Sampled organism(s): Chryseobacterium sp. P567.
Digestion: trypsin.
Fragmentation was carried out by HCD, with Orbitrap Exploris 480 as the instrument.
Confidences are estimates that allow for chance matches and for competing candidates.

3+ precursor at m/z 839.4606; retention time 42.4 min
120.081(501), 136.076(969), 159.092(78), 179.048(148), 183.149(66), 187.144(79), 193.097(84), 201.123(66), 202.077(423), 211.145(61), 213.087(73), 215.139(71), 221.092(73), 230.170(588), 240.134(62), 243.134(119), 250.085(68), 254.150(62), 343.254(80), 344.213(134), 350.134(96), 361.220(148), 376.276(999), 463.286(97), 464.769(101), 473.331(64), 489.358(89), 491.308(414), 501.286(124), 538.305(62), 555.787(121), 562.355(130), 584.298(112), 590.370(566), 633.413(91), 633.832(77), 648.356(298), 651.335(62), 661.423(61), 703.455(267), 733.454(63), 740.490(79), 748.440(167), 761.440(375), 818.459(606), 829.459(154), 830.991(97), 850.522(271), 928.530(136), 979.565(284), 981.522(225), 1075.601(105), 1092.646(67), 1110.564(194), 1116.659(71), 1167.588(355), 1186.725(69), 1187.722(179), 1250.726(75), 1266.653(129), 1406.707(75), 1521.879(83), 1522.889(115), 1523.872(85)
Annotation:
  376.276 y1+ +K[+229.1629]
  491.308 y2+ +D
  590.370 y3+ +V
  703.455 y4+ +L
  850.522 y5+ +F
  979.565 y6+ +E
  1092.646 y7+ +I
  1250.726 y9+ +GT
  501.286 b3+ +[+229.1629]-AAE
  648.356 b4+ +F
  761.440 b5+ +I
  818.459 b6+ +G
  981.522 b7+ +Y
  1110.564 b8+ +E
  1167.588 b9+ +G
  1266.653 b10+ +V
  1406.707 b12-H2O+
  187.144 internal TI-CO
  193.097 internal GY-CO
  215.139 internal TI
  221.092 internal GY
  243.134 internal IE
  350.134 internal GYE
  120.081 imm F
  136.076 imm Y
  230.170 cleaved tag
Possible identities:
1. [+229.1629]-AAEFIGYEGVGTIEFLVDK[+229.1629] (confidence 0.99)
Modified residues: a TMT 6/10/11-plex tag on the N-terminus and a TMT 6/10/11-plex tag on K19; Formula: C112[13C]8H184N22[15N]2O34; Intensity explained: 67%; Observed mass: 2515.360 Da; Order not shown by the fragments: A1-E3, G11-T12